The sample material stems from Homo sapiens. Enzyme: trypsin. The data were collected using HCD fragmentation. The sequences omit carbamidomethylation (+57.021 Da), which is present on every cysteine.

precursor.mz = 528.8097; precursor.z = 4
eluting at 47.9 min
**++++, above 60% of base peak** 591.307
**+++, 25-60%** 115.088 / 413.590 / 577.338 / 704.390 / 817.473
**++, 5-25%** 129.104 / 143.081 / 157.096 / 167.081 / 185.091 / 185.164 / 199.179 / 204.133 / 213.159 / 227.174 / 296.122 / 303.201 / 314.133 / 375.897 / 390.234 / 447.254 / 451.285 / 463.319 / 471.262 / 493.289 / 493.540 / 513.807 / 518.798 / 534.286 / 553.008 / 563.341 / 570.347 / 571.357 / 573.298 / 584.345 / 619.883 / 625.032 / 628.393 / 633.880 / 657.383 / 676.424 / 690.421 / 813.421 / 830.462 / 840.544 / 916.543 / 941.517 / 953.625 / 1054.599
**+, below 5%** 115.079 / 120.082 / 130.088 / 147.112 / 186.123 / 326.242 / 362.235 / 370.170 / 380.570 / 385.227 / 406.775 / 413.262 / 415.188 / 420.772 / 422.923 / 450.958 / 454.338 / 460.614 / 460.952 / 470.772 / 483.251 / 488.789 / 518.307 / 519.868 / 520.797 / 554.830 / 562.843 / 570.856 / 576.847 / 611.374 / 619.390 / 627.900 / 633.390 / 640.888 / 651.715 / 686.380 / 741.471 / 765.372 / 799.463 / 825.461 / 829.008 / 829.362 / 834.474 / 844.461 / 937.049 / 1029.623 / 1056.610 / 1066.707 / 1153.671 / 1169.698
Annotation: {"y1": 147.11, "y2": 204.13, "y3": 303.20, "y4": 390.23, "y5": 447.25, "y6": 534.29, "y7": 591.31, "y8": 704.39, "y9": 817.47, "y10": 916.54, "y11": 1029.62, "y16++": 829.01, "y16+++": 553.01, "y18++": 937.05, "y18+++": 625.03, "y19+++": 657.38, "y19++++": 493.29, "b2": 143.08, "y1-NH3": 130.09, "y2-H2O": 186.12, "y7-H2O": 573.30, "y8-H2O": 686.38, "y9-H2O": 799.46, "y12-NH3++": 570.86, "a2": 115.09, "parent++": 1056.61, "internal VG": 157.10, "internal PS-H2O": 167.08, "internal PS": 185.09, "internal LV-CO": 185.16, "internal LL-CO": 199.18, "internal LV": 213.16, "internal LL": 227.17, "internal PSQ[+0.9840]-H2O": 296.12, "internal PSQ[+0.9840]": 314.13, "internal LVL": 326.24, "internal KLVL": 454.34, "internal PRVFK": 628.39, "internal PRVFKL": 741.47, "F immonium": 120.08, "y19++++ isotope": 493.54}
First choice: AAPSQ[+0.9840]PRVFKLVLLGSGSVGK
Confidence: 70%
Competing matches: AAPSQPRVFKLVLLGSGSVGK picked at isotope +1, probability 25%
Source protein: Ras-related protein Rab-17 (RAB17, Q9H0T7)
Protein positions: 12-32
Species: Homo sapiens